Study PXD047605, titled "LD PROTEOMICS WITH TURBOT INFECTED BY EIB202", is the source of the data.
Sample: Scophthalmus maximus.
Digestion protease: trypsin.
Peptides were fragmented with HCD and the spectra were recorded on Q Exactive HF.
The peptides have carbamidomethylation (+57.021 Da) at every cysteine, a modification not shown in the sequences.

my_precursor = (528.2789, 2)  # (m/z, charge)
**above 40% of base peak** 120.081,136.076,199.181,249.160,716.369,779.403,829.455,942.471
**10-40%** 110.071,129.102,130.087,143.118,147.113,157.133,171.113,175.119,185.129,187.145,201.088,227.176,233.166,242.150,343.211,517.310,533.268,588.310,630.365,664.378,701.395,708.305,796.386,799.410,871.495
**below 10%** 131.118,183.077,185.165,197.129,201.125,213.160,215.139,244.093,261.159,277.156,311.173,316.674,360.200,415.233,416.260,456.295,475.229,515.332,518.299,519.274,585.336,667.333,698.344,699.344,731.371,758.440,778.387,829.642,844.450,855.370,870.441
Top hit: IYDFTIQR
Match confidence: 99%
Could also be: -
Modifications: none
Chemical formula: C49H74N12O14
Calculated mass: 1054.5447 Da
Precursor mass error: -1.4 ppm
Explained intensity: 36%
Stretches of unproven order: I6-Q7
Explained peaks: 120.081 = imm(F) | 136.076 = imm(Y) | 175.119 = y1 | 249.160 = a2 | 277.156 = b2 | 416.260 = y3 | 517.310 = y4 | 519.274 = precursor-H2O++ | 664.378 = y5 | 779.403 = y6 | 942.471 = y7